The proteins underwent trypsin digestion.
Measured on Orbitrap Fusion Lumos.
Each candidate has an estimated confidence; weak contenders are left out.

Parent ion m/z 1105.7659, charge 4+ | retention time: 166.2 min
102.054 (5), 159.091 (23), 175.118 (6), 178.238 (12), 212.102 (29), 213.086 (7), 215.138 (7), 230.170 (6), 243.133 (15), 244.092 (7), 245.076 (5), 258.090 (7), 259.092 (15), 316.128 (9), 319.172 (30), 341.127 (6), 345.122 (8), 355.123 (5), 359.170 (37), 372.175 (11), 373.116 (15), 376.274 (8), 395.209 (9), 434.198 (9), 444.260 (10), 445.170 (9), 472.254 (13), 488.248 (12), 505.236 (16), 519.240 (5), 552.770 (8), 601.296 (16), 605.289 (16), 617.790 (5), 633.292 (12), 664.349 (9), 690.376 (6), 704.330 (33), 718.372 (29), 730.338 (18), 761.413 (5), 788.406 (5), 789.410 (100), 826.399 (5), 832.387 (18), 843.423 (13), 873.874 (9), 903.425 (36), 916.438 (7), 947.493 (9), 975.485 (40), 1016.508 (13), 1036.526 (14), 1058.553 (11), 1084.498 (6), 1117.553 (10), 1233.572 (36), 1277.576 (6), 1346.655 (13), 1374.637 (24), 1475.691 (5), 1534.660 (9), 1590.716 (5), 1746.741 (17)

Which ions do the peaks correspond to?
y1 +R: 175.118
y3 +SG: 319.172
y4 +D: 434.198
y5 +A: 505.236
y6 +Q: 633.292
y7 +A: 704.330
y8 +Q: 832.387
y9 +A: 903.425
y10 +L: 1016.508
y11 +T: 1117.553
y12 +C[Carbamidomethyl]: 1277.576
y13 +P: 1374.637
y14 +C[Carbamidomethyl]: 1534.660
y16 +PD: 1746.741
y16(2+): 873.874
b3 +[TMT6plex]-SQC[Carbamidomethyl]: 605.289
b4 +L: 718.372
b5 +A: 789.410
b6 +W: 975.485
b8 +EE: 1233.572
b9 +L: 1346.655
b10 +E: 1475.691
b11 +D: 1590.716
a4: 690.376
a5: 761.413
a6: 947.493
internal-PN: 212.102
internal-PD: 213.086
internal-TL: 215.138
internal-EL: 243.133
internal-DQ: 244.092
internal-ED: 245.076
internal-C[Carbamidomethyl]P: 258.090
internal-EE: 259.092
internal-WE: 316.128
internal-PNF: 359.170
internal-EEL: 372.175
internal-PDC[Carbamidomethyl]: 373.116
internal-WEE: 445.170
internal-LPNF: 472.254
internal-FLEE: 519.240
internal-PNFLE: 601.296
internal-PNFLEE: 730.338
imm E: 102.054
imm W: 159.091
cleaved tag: 230.170

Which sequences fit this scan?
#1 [TMT6plex]-SQC[Carbamidomethyl]LAWEELEDQLPNFLEELPDC[Carbamidomethyl]PC[Carbamidomethyl]TLAQAQADSGR: secure, 99%

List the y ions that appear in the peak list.
y1, y3, y4, y5, y6, y7, y8, y9, y10, y11, y12, y13, y14 and y16.

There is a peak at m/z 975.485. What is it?
The ion observed at m/z 975.485 is b6. It represents the first 6 residues (SQCLAW), charge 1+.

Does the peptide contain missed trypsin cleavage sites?
None.

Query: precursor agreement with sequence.
Referenced to the computed m/z of 1105.7647, the error is +1.1 ppm.